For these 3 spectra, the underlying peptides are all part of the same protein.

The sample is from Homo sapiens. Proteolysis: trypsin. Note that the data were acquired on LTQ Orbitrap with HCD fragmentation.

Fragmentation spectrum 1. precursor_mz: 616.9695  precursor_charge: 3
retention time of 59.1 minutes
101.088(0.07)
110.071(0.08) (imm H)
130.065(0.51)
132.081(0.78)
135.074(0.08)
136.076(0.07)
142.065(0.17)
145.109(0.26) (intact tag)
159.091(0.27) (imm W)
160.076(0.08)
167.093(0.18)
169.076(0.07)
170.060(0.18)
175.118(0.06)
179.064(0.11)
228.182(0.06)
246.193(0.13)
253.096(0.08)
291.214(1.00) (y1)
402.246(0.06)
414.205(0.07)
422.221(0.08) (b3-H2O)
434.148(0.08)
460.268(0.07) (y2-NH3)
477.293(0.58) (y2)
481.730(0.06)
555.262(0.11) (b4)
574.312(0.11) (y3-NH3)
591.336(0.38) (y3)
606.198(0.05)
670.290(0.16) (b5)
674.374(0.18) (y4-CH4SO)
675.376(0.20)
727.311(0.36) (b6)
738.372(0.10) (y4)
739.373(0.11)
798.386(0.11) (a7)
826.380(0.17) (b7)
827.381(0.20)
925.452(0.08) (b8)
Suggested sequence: (+144.10)-HGTDDGVVWM(+15.99)NWK(+144.10) 99%

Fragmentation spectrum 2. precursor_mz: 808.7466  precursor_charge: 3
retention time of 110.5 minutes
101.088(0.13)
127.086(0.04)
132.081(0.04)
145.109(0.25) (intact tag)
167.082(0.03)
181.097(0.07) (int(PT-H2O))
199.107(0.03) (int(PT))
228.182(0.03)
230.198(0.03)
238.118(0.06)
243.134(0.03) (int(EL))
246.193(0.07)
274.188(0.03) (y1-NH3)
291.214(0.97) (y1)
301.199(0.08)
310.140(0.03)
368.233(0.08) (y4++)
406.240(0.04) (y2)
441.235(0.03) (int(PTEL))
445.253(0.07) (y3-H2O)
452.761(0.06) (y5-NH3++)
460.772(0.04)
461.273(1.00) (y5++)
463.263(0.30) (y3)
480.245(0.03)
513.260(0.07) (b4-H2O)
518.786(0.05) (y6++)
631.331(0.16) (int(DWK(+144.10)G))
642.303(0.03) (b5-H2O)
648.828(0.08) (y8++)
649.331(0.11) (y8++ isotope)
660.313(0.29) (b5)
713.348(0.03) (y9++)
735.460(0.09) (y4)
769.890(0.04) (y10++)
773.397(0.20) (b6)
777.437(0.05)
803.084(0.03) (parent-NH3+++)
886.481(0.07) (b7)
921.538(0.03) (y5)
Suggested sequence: (+144.10)-MGPTELLIEMEDWK(+144.10)GDK(+144.10) 90%

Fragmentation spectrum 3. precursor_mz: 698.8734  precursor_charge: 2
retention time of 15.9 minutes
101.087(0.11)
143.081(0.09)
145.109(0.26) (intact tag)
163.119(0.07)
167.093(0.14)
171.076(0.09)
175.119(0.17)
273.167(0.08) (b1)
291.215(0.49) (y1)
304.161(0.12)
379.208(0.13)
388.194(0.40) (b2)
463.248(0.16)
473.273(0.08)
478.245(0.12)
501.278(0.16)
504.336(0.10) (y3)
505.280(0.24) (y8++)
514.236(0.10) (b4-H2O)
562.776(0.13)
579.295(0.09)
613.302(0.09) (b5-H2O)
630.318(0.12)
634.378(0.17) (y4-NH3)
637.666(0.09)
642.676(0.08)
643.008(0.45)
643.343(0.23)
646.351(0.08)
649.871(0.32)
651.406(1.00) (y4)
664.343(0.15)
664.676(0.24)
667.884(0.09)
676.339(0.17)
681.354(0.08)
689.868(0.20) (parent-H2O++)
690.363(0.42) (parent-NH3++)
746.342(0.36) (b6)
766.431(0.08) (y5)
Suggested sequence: (+144.10)-QDGSVDFGRK(+144.10) 99%

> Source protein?
Fibrinogen beta chain (FGB, P02675).

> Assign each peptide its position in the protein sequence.
QDGSVDFGRK (286-295), MGPTELLIEMEDWKGDK (335-351), HGTDDGVVWMNWK (459-471).

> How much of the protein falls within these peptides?
40 of 491 residues covered (8%).